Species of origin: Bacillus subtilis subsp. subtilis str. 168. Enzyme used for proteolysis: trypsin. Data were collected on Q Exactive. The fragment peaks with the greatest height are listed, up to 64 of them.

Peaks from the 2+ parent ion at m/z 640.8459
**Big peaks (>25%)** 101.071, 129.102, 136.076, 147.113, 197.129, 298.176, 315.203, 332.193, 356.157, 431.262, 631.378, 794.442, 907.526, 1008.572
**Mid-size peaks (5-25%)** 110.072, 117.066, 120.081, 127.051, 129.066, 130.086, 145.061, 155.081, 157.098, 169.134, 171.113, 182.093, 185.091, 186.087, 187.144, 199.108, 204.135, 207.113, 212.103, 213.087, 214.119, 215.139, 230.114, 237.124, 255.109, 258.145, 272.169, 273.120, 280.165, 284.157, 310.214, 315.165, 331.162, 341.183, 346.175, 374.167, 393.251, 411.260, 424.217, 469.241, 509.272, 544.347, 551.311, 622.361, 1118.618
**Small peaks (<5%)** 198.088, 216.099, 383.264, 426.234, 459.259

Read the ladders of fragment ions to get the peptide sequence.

The precursor is at m/z 640.8459, its charge is 2+, and its neutral mass is 1279.677 Da.

y series read C-terminus first; origin at water plus a proton (19.018):
y1 147.113: +128.095 = K
y3 332.193: +185.080 = a gap that could be A + N, or G + Q
y4 431.262: +99.069 = V
y5 544.347: +113.085 = L/I
y6 631.378: +87.031 = S
y7 794.442: +163.064 = Y
y8 907.526: +113.084 = L/I
y9 1008.572: +101.046 = T
From the last y ion up to MH+: 272.11 = a gap, not read here

We read the b series from the N-terminus, starting from a proton (1.007):
b2 145.061: +144.054 = a gap that could be G + S
b3 273.120: +128.059 = Q
b4 374.167: +101.047 = T

Reading, N- to C-terminus: {144.054}QTLYSLV{185.080}K (unresolved stretches are given as masses). Mass does not tell L from I, so L stands for either.

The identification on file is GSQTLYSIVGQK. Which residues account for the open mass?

GS accounts for the 144.054 gap (calc. 144.053).
GQ accounts for the 185.080 gap (calc. 185.080).
The peptide's calculated mass is 1279.677 Da.

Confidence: 99%
Annotated peaks:
- 101.071: imm. Q
- 117.066: a2
- 127.051: b2-18
- 129.102: y1-18
- 130.086: y1-17
- 136.076: imm. Y
- 145.061: b2
- 147.113: y1
- 157.098: internal VG
- 186.087: internal GQ
- 187.144: internal TL-28
- 197.129: internal TL-18
- 198.088: internal SQ-18
- 212.103: internal QT-18
- 215.139: internal TL
- 216.099: internal SQ
- 230.114: internal QT
- 255.109: b3-18
- 258.145: y2-17
- 273.120: b3
- 315.165: y3-17
- 332.193: y3
- 346.175: a4
- 356.157: b4-18
- 374.167: b4
- 431.262: y4
- 469.241: b5-18
- 544.347: y5
- 631.378: y6
- 794.442: y7
- 907.526: y8
- 1008.572: y9
- 1118.618: y10-18